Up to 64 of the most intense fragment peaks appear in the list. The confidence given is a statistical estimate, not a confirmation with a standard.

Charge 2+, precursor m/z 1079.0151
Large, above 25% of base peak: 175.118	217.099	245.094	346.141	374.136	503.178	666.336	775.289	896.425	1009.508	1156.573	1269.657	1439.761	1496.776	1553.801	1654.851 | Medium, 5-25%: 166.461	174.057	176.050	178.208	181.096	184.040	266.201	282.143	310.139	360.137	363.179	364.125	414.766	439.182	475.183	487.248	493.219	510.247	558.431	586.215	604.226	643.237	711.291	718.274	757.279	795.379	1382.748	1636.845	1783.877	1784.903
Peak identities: 175.118 [y1] | 363.179 [y3] | 510.247 [y4] | 666.336 [y6] | 795.379 [y7] | 896.425 [y8] | 1009.508 [y9] | 1156.573 [y10] | 1269.657 [y11] | 1382.748 [y12] | 1439.761 [y13] | 1496.776 [y14] | 1553.801 [y15] | 1654.851 [y16] | 174.057 [b1] | 245.094 [b2] | 374.136 [b3] | 503.178 [b4] | 604.226 [b5] | 718.274 [b7] | 775.289 [b8] | 493.219 [y4-17] | 1636.845 [y16-18] | 586.215 [b5-18] | 643.237 [b6-18] | 757.279 [b8-18] | 217.099 [a2] | 346.141 [a3] | 475.183 [a4] | 360.137 [internal-EET]
Best candidate: [Acetyl]-MAEETGGGILFITEGVFGMR - 85%
PTMs: acetylation on the N-terminus
Elemental formula: C95H149N23O30S2
Precursor error: -5.8 ppm
Share of listed intensity explained: 88%
Backbone bonds with an ion: 17 of 19
Protein match: 8-amino-7-oxononanoate synthase (Fjoh_2419, A5FH75)
Species: Flavobacterium johnsoniae
Order taken from the database: G15-V16, G18-M19

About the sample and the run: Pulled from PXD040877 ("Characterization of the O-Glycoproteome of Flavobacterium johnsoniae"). Sample origin: Flavobacterium johnsoniae UW101. Sample details: strain: UW101; material: soluble fraction; extract: SDS-PAGE gel bands, trypsin digest. The protein sample was treated with trypsin for digestion. Data acquired on Orbitrap Fusion Lumos.